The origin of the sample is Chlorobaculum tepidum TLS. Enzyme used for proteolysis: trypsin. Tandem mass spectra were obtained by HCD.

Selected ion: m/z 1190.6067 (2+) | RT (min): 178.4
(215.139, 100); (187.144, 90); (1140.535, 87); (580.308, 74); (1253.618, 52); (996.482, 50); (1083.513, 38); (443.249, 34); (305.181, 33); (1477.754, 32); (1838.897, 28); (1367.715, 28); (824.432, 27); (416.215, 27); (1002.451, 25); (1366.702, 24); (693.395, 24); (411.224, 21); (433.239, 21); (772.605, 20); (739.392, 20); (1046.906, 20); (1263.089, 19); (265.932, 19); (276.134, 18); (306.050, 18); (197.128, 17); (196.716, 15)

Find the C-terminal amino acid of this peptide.
Lysine (K)

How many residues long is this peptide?
Length: 23 residues.

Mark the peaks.
187.144	a2
197.128	b2-H2O
215.139	b2
276.134	internal FQ
305.181	y3
416.215	y4-NH3
433.239	y4
443.249	b4
580.308	y5
693.395	y6
739.392	b8-H2O
824.432	y7
996.482	y9
1083.513	y10
1140.535	y11
1253.618	y12
1366.702	y13
1367.715	b14-NH3
1838.897	y18

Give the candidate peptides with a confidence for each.
TILDVSGAEQLLGSGDMLFQSAK
Est. probability: 99%

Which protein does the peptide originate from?
DNA translocase FtsK (ftsK, Q8KBK0), residues 651 to 673.

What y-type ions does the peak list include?
y3, y4, y5, y6, y7, y9, y10, y11, y12, y13 and y18.

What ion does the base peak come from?
Ion: b2. m/z: 215.139. Corresponds to the first 2 residues (TI), charge 1+.